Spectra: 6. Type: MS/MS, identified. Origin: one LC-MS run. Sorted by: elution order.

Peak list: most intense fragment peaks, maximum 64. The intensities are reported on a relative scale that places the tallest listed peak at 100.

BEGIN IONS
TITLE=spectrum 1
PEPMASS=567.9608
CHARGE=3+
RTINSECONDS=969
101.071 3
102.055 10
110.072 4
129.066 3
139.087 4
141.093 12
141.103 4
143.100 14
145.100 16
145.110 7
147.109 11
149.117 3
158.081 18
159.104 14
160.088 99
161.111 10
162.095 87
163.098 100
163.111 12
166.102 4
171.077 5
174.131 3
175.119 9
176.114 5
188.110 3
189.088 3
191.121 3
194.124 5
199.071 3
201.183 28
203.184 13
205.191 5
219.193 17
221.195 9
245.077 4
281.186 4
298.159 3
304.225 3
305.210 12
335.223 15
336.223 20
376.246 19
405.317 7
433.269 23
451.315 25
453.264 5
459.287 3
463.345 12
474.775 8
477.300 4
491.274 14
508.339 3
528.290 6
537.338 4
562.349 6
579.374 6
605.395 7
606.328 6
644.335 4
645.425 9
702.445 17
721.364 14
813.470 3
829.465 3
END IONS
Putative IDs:
1) (+304.21)-ATEDEGSEQK(+304.21), probability 0.90
Modified residues: an iTRAQ 8-plex tag on the N-terminus and an iTRAQ 8-plex tag on K10
Bond coverage: 6 of 9
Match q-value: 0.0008
Protein match: Antithrombin-III (SERPINC1, P01008)
Fragment assignments: [(451.32, "y1 +K(+304.21)"), (579.37, "y2 +Q"), (376.25, "b1 +(+304.21)-A"), (477.30, "b2 +T"), (606.33, "b3 +E"), (721.36, "b4 +D"), (562.35, "y2-NH3"), (459.29, "b2-H2O"), (101.07, "Imm-Q"), (102.06, "Imm-E"), (305.21, "intact tag")]

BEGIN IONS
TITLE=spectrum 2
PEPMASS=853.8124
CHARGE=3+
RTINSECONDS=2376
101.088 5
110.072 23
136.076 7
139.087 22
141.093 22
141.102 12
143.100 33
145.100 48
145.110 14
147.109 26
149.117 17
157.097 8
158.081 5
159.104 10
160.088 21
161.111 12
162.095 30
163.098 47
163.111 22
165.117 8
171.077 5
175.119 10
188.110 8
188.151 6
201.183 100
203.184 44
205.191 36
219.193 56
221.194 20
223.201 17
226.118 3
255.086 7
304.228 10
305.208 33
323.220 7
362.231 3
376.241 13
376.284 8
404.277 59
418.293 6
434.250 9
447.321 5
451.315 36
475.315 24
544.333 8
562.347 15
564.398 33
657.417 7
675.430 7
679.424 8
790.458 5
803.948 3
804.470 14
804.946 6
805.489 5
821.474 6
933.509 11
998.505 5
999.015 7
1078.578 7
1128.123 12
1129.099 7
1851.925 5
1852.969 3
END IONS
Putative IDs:
1) (+304.21)-VASLEESEGNK(+304.21)QDLK(+304.21), probability 0.99
Modified residues: an iTRAQ 8-plex tag on the N-terminus, an iTRAQ 8-plex tag on K11 and an iTRAQ 8-plex tag on K15
Bond coverage: 9 of 14
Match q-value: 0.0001
Protein match: Cytoskeleton-associated protein 4 (CKAP4, Q07065)
Fragment assignments: [(451.32, "y1 +K(+304.21)"), (564.40, "y2 +L"), (679.42, "y3 +D"), (1078.58, "y14^2+"), (404.28, "b1 +(+304.21)-V"), (475.32, "b2 +A"), (562.35, "b3 +S"), (675.43, "b4 +L"), (804.47, "b5 +E"), (933.51, "b6 +E"), (790.46, "y4-NH3"), (544.33, "b3-H2O"), (657.42, "b4-H2O"), (376.28, "a1"), (447.32, "a2"), (305.21, "intact tag")]

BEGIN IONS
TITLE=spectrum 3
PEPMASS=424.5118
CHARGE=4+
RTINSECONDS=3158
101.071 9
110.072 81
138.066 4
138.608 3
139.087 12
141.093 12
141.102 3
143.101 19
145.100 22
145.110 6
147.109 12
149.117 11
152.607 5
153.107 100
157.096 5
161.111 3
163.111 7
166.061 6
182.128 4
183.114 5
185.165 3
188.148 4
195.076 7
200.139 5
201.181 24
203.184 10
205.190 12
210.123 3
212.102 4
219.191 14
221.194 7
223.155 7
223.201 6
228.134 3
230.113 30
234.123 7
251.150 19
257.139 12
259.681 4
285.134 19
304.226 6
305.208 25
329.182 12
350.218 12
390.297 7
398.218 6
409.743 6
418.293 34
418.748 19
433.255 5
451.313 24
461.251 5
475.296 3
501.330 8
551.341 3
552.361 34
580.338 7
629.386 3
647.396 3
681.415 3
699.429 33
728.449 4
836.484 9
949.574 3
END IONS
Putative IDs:
1) (+304.21)-ITQVLHFTK(+304.21), probability 0.99
Modified residues: an iTRAQ 8-plex tag on the N-terminus and an iTRAQ 8-plex tag on K9
Bond coverage: 7 of 8
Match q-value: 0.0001
Fragment assignments: [(451.31, "y1 +K(+304.21)"), (552.36, "y2 +T"), (699.43, "y3 +F"), (350.22, "y3^2+"), (836.48, "y4 +H"), (418.75, "y4^2+"), (949.57, "y5 +L"), (418.29, "b1 +(+304.21)-I"), (647.40, "b3 +TQ"), (681.42, "y3-H2O"), (409.74, "y4-H2O^2+"), (580.34, "y7-NH3^2+"), (501.33, "b2-H2O"), (629.39, "b3-H2O"), (728.45, "b4-H2O"), (390.30, "a1"), (329.18, "internal TQV"), (398.22, "internal LHF"), (101.07, "Imm-Q"), (110.07, "Imm-H"), (305.21, "intact tag")]

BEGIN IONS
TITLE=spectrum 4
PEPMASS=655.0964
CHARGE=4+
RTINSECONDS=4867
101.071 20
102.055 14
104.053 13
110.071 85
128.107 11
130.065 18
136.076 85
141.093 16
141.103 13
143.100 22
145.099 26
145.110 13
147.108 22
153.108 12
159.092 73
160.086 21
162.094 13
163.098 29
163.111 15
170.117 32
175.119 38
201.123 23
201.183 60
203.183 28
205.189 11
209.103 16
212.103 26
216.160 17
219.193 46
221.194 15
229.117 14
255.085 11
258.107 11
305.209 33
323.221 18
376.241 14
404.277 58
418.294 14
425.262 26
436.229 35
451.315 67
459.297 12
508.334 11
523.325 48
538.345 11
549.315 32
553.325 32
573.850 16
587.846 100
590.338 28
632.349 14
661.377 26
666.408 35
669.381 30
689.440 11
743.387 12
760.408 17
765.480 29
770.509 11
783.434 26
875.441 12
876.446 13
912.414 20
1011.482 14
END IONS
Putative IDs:
1) (+304.21)-RPVLFQEYLDIDQM(+15.99)IFNR, probability 0.99
Modified residues: an iTRAQ 8-plex tag on the N-terminus and oxidation on M14
Bond coverage: 9 of 17
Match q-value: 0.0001
Protein match: Amine oxidase [copper-containing] 3 (AOC3, Q16853)
Fragment assignments: [(175.12, "y1 +R"), (436.23, "y3 +FN"), (549.32, "y4 +I"), (770.51, "b4"), (459.30, "b5^2+ +F"), (523.33, "b6^2+ +Q"), (587.85, "b7^2+ +E"), (669.38, "b8^2+ +Y"), (783.43, "b10^2+ +LD"), (632.35, "y5-CH4SO"), (760.41, "y6-CH4SO"), (875.44, "y7-CH4SO"), (101.07, "Imm-Q"), (102.06, "Imm-E"), (104.05, "Imm-M"), (136.08, "Imm-Y"), (876.45, "y7-CH4SO 13C")]

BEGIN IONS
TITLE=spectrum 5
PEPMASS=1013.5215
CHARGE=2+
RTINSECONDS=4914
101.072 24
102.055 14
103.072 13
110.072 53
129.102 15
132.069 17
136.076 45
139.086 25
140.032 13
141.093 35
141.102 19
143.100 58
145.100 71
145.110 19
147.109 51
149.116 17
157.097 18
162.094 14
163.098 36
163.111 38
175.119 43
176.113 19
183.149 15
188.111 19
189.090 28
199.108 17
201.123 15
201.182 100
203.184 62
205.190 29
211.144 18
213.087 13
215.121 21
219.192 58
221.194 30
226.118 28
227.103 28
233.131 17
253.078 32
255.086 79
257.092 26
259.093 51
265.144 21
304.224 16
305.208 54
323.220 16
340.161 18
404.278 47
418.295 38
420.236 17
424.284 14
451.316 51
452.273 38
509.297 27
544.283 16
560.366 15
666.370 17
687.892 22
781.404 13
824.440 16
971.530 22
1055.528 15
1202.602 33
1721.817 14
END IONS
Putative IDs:
1) (+304.21)-FGVTDFPSC(+57.02)YLLFR, probability 0.90
Modified residues: an iTRAQ 8-plex tag on the N-terminus and carbamidomethylation on C9
Bond coverage: 5 of 13
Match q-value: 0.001
Protein match: Sulfhydryl oxidase 1 (QSOX1, O00391)
Fragment assignments: [(175.12, "y1 +R"), (1055.53, "y8"), (1202.60, "y9 +F"), (452.27, "b1 +(+304.21)-F"), (509.30, "b2 +G"), (824.44, "b5 +VTD"), (971.53, "b6 +F"), (424.28, "a1"), (136.08, "Imm-Y"), (305.21, "intact tag")]

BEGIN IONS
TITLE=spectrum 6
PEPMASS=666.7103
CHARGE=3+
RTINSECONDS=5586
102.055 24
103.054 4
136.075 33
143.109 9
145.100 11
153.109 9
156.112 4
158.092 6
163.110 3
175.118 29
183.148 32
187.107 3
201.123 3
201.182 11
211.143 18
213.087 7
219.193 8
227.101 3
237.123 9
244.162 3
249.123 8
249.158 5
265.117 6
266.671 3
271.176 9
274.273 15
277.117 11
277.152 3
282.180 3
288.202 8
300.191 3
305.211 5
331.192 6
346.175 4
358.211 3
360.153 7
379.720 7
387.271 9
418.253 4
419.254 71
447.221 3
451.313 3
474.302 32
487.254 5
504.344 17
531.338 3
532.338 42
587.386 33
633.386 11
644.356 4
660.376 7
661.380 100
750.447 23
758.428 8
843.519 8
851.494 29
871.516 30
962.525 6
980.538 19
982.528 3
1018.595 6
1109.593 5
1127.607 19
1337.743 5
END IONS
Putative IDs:
1) (+304.21)-NLEPLFETYLSVLR, probability 0.99
Modified residues: an iTRAQ 8-plex tag on the N-terminus
Bond coverage: 13 of 13
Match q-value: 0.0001
Protein match: Keratin, type II cytoskeletal 4 (KRT4, P19013)
Fragment assignments: [(175.12, "y1 +R"), (288.20, "y2 +L"), (387.27, "y3 +V"), (474.30, "y4 +S"), (587.39, "y5 +L"), (750.45, "y6 +Y"), (851.49, "y7 +T"), (980.54, "y8 +E"), (1127.61, "y9 +F"), (1337.74, "y11 +PL"), (419.25, "b1 +(+304.21)-N"), (532.34, "b2 +L"), (661.38, "b3 +E"), (758.43, "b4 +P"), (871.52, "b5 +L"), (158.09, "y1-NH3"), (271.18, "y2-NH3"), (962.53, "y8-H2O"), (1109.59, "y9-H2O"), (660.38, "y11-H2O^2+"), (644.36, "b3-NH3"), (504.34, "a2"), (633.39, "a3"), (843.52, "a5"), (183.15, "internal PL-CO"), (187.11, "internal SV"), (201.12, "internal LS"), (211.14, "internal PL"), (227.10, "internal EP"), (237.12, "internal TY-CO"), (249.12, "internal FE-CO"), (249.16, "internal YL-CO"), (265.12, "internal TY"), (277.12, "internal FE"), (277.15, "internal YL"), (282.18, "internal LSV-H2O"), (300.19, "internal LSV"), (358.21, "internal PLF"), (487.25, "internal EPLF"), (102.06, "Imm-E"), (136.08, "Imm-Y"), (305.21, "intact tag")]

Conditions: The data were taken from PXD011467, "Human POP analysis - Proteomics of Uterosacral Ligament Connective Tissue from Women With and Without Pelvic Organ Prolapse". This sample is of Homo sapiens origin. The sample: material: uterosacral ligament connective tissue. The proteins were cleaved with trypsin. Mass spectrometer used: Q Exactive.